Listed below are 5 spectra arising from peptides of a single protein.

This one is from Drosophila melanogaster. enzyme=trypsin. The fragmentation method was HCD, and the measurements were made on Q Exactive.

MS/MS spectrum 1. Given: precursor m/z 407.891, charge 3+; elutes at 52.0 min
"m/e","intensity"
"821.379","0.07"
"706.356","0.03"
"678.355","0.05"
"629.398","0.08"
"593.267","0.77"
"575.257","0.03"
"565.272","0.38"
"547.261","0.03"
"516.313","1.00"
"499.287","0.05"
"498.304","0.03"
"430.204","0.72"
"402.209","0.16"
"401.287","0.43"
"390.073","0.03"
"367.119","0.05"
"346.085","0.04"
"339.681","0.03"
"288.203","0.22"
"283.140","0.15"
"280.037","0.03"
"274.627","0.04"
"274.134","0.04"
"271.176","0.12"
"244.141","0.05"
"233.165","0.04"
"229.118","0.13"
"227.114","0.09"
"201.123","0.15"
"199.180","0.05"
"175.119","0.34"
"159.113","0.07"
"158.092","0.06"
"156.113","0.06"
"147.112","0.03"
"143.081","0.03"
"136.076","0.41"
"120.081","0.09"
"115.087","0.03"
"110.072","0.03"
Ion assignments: 136.076 immonium Y, 158.092 y(1)-NH3, 175.119 y(1), 201.123 int(ID-CO), 227.114 b(2)-NH3, 229.118 int(ID), 244.141 b(2), 271.176 y(2)-NH3, 288.203 y(2), 401.287 y(3), 402.209 a(4), 430.204 b(4), 498.304 y(4)-H2O, 499.287 y(4)-NH3, 516.313 y(4), 565.272 a(5), 575.257 b(5)-H2O, 593.267 b(5), 629.398 y(5), 678.355 a(6), 706.356 b(6), 821.379 b(7)
Interpretation: SRGEYIDLLR, confident

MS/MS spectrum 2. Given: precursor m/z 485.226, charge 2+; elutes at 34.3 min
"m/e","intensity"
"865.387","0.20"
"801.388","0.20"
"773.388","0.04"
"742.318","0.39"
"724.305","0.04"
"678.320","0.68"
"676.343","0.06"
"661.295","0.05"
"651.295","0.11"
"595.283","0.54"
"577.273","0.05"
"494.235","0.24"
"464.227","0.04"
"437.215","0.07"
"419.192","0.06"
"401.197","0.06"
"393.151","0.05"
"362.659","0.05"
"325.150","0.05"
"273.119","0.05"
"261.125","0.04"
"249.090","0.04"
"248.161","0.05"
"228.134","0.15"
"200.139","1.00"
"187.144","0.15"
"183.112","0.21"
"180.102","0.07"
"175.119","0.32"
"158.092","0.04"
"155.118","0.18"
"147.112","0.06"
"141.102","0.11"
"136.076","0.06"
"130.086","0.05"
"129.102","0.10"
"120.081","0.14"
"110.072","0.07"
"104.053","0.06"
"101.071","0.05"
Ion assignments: 104.053 immonium M, 120.081 immonium F, 158.092 y(1)-NH3, 175.119 y(1), 200.139 a(2), 228.134 b(2), 249.090 int(M(ox)T), 261.125 int(IM(ox)), 273.119 y(2)-NH3, 362.659 y(6)-H2O++, 419.192 int(IM(ox)TG), 437.215 y(3), 494.235 y(4), 577.273 y(5)-H2O, 595.283 y(5), 678.320 y(6)-CH4SO, 724.305 y(6)-H2O, 742.318 y(6)
Interpretation: NIM(ox)TGFDR, confident

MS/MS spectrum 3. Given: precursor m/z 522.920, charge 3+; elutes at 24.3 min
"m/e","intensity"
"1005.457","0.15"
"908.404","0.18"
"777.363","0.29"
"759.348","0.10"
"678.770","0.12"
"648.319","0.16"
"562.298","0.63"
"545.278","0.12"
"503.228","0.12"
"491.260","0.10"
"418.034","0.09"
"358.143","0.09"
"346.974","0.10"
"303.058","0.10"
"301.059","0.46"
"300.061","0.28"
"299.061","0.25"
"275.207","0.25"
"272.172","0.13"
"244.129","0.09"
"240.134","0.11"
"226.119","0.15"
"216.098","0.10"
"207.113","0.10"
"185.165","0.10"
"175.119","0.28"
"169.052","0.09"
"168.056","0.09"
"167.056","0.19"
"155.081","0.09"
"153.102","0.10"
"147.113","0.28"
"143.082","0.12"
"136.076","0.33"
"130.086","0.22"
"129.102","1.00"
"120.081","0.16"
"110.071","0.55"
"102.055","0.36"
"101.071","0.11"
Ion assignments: 101.071 immonium Q, 102.055 immonium E, 120.081 b(2)-H2O++, 129.102 y(1)-H2O, 130.086 y(1)-NH3, 147.113 y(1), 240.134 b(2)-NH3, 275.207 y(2), 358.143 int(PME), 491.260 b(4), 503.228 y(8)++, 562.298 b(5), 648.319 y(5), 759.348 y(6)-H2O, 777.363 y(6), 908.404 y(7), 1005.457 y(8)
Interpretation: KQSFAPMEEEDKK, confident

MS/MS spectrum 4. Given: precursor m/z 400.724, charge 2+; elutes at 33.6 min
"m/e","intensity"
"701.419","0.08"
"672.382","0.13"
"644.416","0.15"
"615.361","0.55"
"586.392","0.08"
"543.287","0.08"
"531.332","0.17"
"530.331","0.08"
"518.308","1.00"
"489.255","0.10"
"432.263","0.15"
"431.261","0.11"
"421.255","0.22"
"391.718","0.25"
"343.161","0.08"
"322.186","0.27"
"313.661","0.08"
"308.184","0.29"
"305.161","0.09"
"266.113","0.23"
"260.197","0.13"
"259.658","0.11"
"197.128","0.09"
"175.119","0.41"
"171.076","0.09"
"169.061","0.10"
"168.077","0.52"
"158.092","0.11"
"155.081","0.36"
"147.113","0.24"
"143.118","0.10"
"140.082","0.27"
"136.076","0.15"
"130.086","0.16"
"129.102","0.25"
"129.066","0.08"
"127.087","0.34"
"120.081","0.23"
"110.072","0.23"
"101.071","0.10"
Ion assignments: 101.071 a(1), 120.081 immonium F, 127.087 int(GP-CO), 155.081 int(GP), 158.092 a(2), 168.077 b(2)-H2O, 169.061 b(2)-NH3, 175.119 y(1), 197.128 int(PV), 259.658 y(4)++, 266.113 b(3)-NH3, 305.161 y(2)-NH3, 308.184 y(5)++, 322.186 y(2), 391.718 precursor-H2O++, 421.255 y(3), 518.308 y(4), 615.361 y(5), 672.382 y(6)
Interpretation: QGPPVFR, confident

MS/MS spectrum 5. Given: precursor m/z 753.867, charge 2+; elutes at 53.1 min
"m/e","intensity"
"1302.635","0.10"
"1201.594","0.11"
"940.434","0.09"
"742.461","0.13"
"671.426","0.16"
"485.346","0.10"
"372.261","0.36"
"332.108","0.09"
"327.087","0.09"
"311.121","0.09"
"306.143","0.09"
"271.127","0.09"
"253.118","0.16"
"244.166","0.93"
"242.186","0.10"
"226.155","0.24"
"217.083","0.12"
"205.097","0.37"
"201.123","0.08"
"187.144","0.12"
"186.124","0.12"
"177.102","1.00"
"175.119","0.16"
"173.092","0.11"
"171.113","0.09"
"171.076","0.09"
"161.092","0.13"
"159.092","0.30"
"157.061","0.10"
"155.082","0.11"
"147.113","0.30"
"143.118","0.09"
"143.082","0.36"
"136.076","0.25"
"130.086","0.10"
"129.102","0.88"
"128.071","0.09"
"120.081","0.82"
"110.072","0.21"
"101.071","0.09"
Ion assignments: 120.081 immonium F, 129.102 y(1)-H2O, 130.086 y(1)-NH3, 147.113 y(1), 159.092 immonium W, 177.102 a(2), 205.097 b(2), 217.083 int(TD), 226.155 y(2)-H2O, 242.186 int(LK), 244.166 y(2), 306.143 b(3), 332.108 int(TDD), 372.261 y(3), 485.346 y(4), 671.426 y(5), 742.461 y(6), 1201.594 y(10), 1302.635 y(11)
Interpretation: GFTDDNDAWLKPK, confident

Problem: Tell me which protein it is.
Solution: LD11307p (Dmel\CG8545, A1Z909).

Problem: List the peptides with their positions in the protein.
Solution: QGPPVFR (22-28), KQSFAPMEEEDKK (29-41), GFTDDNDAWLKPK (122-134), SRGEYIDLLR (313-322), NIMTGFDR (500-507).

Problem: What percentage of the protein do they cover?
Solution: 51 of its 891 residues (6%).